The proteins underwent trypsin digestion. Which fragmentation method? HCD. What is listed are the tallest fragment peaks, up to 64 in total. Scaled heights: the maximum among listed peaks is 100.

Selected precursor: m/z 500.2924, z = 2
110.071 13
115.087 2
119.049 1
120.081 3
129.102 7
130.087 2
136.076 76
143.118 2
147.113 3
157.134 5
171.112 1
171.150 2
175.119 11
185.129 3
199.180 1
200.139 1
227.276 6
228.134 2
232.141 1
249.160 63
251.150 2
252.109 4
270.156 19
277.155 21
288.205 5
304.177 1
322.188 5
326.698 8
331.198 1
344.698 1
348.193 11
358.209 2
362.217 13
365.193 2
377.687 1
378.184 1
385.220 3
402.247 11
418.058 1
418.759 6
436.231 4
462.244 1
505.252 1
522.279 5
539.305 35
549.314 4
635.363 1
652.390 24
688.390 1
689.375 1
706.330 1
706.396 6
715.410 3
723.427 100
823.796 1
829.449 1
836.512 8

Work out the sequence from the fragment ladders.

At charge 2+, a precursor m/z of 500.2924 gives a neutral mass of 998.570 Da.

y series, read from the C-terminus, starting from water plus a proton (19.018):
y1 175.119: +156.101 = R
y2 288.205: +113.086 = L/I
y3 402.247: +114.042 = N
y4 539.305: +137.058 = H
y5 652.390: +113.085 = L/I
y6 723.427: +71.037 = A
y7 836.512: +113.085 = L/I
Last y -> MH+ (whole peptide): 163.07 = Y

Reading from the N-terminal end, the b series starts at a proton (1.007):
b2 277.155: +276.148 = possibly L/I + Y (order not shown)
b3 348.193: +71.038 = A

matched_peptide = YIALHNIR; calculated_mass = 998.566 Da. The masses do not tell L from I, so that choice is not read from the ladders.

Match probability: 99%
Matched peaks: y1 175.119, y2 288.205, y3 402.247, y4 539.305, y4^2 270.156, y5 652.390, y5^2 326.698, y6 723.427, y6^2 362.217, y7 836.512, y7^2 418.759, b2 277.155, b3 348.193, y3-NH3 385.220, y4-NH3 522.279, y5-NH3 635.363, y6-NH3 706.396, a2 249.160, int. IA-CO 157.134, int. IA 185.129, int. NI-CO 200.139, int. NI 228.134, int. LH 251.150, int. HN 252.109, int. ALH 322.188, int. LHN 365.193, int. ALHN 436.231, immonium H 110.071, immonium Y 136.076